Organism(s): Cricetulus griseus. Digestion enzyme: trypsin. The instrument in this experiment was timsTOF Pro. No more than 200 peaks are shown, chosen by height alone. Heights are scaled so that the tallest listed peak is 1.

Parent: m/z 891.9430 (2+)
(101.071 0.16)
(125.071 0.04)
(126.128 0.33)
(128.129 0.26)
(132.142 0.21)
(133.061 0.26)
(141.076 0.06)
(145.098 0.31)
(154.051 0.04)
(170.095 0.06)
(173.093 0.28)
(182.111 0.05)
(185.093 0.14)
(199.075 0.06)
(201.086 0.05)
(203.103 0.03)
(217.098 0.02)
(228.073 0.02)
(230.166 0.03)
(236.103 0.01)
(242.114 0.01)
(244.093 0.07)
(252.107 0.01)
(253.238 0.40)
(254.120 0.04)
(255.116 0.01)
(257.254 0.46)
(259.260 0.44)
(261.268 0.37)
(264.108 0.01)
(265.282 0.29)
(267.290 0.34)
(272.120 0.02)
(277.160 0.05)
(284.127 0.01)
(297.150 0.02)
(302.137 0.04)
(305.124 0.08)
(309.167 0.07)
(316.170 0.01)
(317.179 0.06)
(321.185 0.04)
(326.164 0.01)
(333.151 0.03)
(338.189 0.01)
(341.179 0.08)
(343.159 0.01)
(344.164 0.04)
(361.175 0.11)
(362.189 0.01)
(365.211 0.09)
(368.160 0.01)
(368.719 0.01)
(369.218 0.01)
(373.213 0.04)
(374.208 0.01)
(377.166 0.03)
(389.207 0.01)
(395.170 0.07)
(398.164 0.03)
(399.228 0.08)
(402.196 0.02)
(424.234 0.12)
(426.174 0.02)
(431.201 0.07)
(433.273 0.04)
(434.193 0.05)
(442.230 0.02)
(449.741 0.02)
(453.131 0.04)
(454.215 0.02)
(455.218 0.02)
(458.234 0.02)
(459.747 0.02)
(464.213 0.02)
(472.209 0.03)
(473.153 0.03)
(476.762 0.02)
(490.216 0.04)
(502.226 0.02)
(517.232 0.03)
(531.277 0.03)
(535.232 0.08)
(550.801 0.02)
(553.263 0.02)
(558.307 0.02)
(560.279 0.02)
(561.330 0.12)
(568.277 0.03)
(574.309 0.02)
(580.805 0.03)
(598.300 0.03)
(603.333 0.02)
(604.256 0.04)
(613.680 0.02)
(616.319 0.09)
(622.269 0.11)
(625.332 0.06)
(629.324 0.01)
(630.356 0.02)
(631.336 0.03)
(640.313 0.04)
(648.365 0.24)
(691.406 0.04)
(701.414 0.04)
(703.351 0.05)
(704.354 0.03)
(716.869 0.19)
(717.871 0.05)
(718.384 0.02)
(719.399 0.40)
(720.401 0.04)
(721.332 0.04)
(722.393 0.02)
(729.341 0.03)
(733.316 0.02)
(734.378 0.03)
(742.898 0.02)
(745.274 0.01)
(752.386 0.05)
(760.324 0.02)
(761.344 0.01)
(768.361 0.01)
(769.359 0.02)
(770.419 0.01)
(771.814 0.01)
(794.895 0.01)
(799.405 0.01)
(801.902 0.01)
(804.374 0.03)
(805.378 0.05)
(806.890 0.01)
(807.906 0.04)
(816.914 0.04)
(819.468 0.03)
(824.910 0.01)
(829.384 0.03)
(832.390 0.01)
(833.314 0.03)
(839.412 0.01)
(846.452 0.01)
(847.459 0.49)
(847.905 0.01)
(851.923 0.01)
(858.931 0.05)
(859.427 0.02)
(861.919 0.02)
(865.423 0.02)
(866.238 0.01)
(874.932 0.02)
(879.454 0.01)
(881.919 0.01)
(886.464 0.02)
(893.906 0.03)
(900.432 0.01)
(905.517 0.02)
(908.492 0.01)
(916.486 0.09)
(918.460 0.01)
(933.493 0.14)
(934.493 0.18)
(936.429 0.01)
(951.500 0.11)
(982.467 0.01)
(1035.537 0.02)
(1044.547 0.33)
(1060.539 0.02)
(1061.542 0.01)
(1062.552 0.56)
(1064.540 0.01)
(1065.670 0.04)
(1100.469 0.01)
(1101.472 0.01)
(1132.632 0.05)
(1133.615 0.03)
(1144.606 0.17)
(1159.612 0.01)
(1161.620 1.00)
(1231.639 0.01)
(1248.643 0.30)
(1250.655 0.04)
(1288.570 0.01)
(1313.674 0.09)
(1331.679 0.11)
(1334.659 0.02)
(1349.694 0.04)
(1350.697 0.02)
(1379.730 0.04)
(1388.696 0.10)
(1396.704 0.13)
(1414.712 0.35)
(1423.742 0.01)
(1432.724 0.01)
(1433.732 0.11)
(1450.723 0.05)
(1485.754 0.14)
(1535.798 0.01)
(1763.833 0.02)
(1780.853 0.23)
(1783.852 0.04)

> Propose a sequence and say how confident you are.
[TMTpro]-QQSAQSQVSTTAEN
Probability correct: 99%

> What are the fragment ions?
[(101.071, "imm. Q"), (126.128, "reporter ion"), (128.129, "reporter ion"), (132.142, "reporter ion"), (244.093, "y2-H2O"), (302.137, "internal TAE"), (402.196, "internal SQVS"), (433.273, "b1"), (434.193, "y4"), (517.232, "y5-H2O"), (535.232, "y5"), (561.330, "b2"), (604.256, "y6-H2O"), (622.269, "y6"), (630.356, "b3-H2O"), (631.336, "b3-NH3"), (648.365, "b3"), (691.406, "a4"), (719.399, "b4"), (720.401, "b4 isotope"), (721.332, "y7"), (819.468, "a5"), (847.459, "b5"), (916.486, "b6-H2O"), (934.493, "b6"), (936.429, "y9"), (1044.547, "b7-H2O"), (1062.552, "b7"), (1144.606, "b8-NH3"), (1161.620, "b8"), (1231.639, "b9-NH3"), (1248.643, "b9"), (1331.679, "b10-H2O"), (1349.694, "b10"), (1350.697, "b10 isotope"), (1432.724, "b11-H2O"), (1433.732, "b11-NH3"), (1450.723, "b11")]